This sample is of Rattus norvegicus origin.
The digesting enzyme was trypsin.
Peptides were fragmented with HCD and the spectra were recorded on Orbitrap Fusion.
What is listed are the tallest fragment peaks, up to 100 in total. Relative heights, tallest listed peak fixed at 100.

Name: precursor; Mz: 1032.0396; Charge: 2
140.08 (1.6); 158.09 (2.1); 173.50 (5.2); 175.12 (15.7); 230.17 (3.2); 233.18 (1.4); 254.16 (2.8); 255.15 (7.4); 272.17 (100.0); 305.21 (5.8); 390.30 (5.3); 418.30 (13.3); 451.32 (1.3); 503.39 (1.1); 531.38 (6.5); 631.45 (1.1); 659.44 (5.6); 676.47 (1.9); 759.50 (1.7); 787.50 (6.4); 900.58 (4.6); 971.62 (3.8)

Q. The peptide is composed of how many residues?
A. A total of 16 residues.

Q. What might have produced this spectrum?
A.
1) [TMTpro]-LLQQLAMTGTEEGDPR (prob. 99%)

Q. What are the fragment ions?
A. 175.12: y1 +R, 272.17: y2 +P, 418.30: b1 +[TMTpro]-L, 531.38: b2 +L, 659.44: b3 +Q, 787.50: b4 +Q, 900.58: b5 +L, 971.62: b6 +A, 158.09: y1-NH3, 254.16: y2-H2O, 255.15: y2-NH3, 390.30: a1, 503.39: a2, 631.45: a3, 759.50: a4, 305.21: intact tag

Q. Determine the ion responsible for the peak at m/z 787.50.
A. At m/z 787.50: b4, corresponding to the first 4 residues (LLQQ), charge 1+.